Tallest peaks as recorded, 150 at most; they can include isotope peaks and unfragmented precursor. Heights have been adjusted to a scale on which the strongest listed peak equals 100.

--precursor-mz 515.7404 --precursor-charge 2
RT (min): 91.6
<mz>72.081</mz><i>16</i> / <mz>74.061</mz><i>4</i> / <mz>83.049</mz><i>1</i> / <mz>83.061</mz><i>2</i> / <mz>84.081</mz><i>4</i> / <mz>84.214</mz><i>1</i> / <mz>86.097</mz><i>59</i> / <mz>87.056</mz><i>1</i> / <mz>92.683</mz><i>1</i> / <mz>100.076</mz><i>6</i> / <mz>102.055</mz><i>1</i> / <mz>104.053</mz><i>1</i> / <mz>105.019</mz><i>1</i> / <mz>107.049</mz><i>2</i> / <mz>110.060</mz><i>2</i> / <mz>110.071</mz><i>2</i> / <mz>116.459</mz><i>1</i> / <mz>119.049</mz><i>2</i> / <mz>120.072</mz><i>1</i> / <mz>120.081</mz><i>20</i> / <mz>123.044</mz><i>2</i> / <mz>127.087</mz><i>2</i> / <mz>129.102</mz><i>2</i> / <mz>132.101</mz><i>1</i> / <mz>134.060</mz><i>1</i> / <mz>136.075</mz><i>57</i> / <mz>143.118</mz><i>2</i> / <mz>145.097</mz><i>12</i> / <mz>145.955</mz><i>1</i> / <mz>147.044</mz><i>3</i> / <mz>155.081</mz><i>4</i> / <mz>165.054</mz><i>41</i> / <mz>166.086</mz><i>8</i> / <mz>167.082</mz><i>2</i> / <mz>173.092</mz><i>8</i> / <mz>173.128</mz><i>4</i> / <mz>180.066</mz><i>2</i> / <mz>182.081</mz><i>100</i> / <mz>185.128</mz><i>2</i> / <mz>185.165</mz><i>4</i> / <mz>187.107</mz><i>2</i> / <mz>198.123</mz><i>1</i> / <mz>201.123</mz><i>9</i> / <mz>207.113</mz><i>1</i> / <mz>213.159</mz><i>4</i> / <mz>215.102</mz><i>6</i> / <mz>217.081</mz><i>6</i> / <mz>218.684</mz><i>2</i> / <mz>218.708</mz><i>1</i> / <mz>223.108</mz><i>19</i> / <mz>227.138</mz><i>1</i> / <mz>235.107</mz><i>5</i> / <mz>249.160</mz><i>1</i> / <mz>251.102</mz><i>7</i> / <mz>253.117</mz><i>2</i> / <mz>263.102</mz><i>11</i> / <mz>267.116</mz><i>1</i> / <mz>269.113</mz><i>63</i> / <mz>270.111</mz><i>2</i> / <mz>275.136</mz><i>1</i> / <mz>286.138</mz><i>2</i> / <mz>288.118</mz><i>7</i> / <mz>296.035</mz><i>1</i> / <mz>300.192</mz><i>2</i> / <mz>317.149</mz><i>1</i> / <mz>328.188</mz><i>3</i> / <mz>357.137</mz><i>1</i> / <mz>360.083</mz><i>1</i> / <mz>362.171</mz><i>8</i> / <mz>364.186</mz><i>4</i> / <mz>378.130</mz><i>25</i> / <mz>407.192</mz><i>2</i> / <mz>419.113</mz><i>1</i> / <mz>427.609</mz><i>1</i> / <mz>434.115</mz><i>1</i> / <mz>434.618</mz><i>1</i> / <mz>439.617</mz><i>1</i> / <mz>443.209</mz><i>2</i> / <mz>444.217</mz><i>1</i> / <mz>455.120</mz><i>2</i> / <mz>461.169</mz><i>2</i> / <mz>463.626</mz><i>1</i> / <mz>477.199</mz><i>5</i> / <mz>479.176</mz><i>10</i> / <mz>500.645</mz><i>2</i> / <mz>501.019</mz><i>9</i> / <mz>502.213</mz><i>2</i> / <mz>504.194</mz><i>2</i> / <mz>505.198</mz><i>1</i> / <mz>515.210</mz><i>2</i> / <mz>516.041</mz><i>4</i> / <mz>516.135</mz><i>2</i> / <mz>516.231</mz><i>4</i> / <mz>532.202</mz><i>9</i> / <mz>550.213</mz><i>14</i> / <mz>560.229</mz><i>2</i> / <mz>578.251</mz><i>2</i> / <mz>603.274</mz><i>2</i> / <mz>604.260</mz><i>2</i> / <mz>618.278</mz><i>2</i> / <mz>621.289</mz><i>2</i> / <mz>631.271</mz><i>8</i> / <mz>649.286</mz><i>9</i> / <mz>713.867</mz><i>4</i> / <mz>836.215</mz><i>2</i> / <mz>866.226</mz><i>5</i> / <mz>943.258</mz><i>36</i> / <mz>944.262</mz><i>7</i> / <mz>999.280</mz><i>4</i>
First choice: ATDFDVLSY (confident, 99%)
Calculated monoisotopic mass: 1029.4655 Da; Error: +0.7 ppm; Matched intensity: 68%; Cleavages seen: 6 of 8; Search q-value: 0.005; Neutral mass: 1029.466 Da; Order not fixed by the main ion series: A1-T2, F4-D5
Assigned peaks: imm V (72.081), imm T (74.061), imm L/I (86.097), imm F (120.081), imm Y (136.075), a2 (145.097), b2-H2O (155.081), b2 (173.092), LS-CO internal (173.128), y1 (182.081), VL-CO internal (185.165), DV-CO internal (187.107), LS internal (201.123), VL internal (213.159), DV internal (215.102), TD internal (217.081), DF-CO internal (235.107), y2-H2O (251.102), DF internal (263.102), y2 (269.113), b3-H2O (270.111), b3 (288.118), VLS internal (300.192), DVL internal (328.188), FDV internal (362.171), y3-H2O (364.186), DFD internal (378.130), DFDV internal (477.199), TDFD internal (479.176), b5-H2O (532.202), b5 (550.213), a6 (621.289), b6-H2O (631.271), b6 (649.286)

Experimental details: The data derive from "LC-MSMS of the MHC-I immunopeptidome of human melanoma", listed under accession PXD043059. Biological source: Homo sapiens. Sample details: extract: MHC class I immunoprecipitated peptides. Was there a digestion step? No, the peptides were measured without protease treatment. Note that the instrument was orbitrap.